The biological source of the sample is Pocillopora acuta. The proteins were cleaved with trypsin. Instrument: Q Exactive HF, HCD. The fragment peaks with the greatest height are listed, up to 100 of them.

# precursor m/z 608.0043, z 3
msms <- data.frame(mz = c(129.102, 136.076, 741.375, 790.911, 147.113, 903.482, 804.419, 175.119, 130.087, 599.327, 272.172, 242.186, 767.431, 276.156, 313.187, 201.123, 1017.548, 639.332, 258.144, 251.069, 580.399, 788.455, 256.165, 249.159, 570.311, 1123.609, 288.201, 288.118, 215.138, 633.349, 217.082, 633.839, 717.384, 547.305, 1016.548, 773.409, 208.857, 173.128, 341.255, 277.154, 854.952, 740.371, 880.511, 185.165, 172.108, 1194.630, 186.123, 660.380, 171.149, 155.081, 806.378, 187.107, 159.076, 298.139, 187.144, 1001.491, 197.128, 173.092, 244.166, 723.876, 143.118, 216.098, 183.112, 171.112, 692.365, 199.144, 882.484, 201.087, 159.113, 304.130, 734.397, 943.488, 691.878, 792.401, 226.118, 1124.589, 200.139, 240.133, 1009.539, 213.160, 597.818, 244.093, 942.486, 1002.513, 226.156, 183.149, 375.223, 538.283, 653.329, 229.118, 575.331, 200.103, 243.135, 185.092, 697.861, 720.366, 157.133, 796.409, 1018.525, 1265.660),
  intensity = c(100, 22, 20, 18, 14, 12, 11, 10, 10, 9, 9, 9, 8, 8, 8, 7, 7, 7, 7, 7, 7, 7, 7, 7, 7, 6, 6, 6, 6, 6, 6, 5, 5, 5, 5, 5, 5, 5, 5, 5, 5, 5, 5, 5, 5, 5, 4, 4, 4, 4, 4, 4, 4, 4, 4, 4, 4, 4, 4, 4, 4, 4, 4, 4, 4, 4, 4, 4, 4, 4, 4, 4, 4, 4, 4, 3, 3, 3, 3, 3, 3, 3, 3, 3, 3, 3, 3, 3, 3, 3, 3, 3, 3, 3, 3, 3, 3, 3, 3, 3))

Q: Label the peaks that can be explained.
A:
* 147.11 = y1 +K
* 276.16 = y2 +E
* 375.22 = y3 +V
* 538.28 = y4 +Y
* 639.33 = y5 +T
* 767.43 = y6 +K
* 880.51 = y7 +L
* 1009.54 = y8 +E
* 1123.61 = y9 +N
* 1194.63 = y10 +A
* 597.82 = y10^2
* 1265.66 = y11 +A
* 633.35 = y11^2
* 697.86 = y12^2 +E
* 741.38 = y13^2 +S
* 790.91 = y14^2 +V
* 854.95 = y15^2 +K
* 570.31 = y15^3
* 242.19 = b2 +IK
* 341.26 = b3 +V
* 942.49 = b9
* 129.10 = y1-H2O
* 130.09 = y1-NH3
* 258.14 = y2-H2O
* 796.41 = b8-NH3
* 288.12 = internal SEA
* 136.08 = imm(Y)
* 943.49 = b9 iso1

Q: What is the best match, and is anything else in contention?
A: IKVSEAANELKTYVEK, probability 99%